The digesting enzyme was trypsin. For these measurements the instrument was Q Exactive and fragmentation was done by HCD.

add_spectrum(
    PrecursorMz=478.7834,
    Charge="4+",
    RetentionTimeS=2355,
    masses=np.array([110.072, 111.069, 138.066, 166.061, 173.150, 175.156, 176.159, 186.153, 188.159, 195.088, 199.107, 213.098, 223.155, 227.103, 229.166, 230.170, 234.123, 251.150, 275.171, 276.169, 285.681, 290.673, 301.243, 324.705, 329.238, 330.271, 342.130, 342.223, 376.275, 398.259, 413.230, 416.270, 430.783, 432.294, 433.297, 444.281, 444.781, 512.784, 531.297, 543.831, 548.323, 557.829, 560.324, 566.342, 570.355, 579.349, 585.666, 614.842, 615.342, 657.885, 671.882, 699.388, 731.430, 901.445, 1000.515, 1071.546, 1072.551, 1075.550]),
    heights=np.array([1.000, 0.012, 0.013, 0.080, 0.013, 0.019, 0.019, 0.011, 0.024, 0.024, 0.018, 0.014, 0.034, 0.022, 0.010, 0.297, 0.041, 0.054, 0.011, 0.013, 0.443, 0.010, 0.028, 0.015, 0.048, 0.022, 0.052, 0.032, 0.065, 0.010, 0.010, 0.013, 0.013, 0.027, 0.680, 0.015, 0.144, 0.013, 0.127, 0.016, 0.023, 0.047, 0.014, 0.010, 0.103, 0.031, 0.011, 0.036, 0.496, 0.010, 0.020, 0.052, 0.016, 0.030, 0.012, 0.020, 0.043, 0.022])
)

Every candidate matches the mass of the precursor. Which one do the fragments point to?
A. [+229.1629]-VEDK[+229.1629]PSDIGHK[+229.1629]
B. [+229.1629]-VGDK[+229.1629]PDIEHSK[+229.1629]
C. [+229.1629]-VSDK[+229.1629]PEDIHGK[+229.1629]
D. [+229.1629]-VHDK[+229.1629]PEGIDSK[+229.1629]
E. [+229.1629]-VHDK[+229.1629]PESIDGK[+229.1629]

C fits best. Per candidate, the matched b and y ions number 8 for A, 2 for B, 13 for C, 2 for D and 4 for E.

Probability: 0.99
Assigned peaks: 110.072 (imm. H) | 195.088 (int. HG) | 199.107 (int. PE-CO) | 223.155 (int. IH-CO) | 227.103 (int. PE) | 230.170 (tag ion) | 251.150 (int. IH) | 285.681 (y3++) | 301.243 (a1) | 329.238 (b1) | 342.130 (int. PED) | 342.223 (y4++) | 376.275 (y1) | 398.259 (b2-H2O) | 416.270 (b2) | 433.297 (y2) | 444.781 (b4++) | 512.784 (y7++) | 531.297 (b3) | 557.829 (b6++) | 560.324 (int. SDK[+229.1629]) | 570.355 (y3) | 615.342 (b7++) | 671.882 (b8++) | 699.388 (int. DK[+229.1629]PE)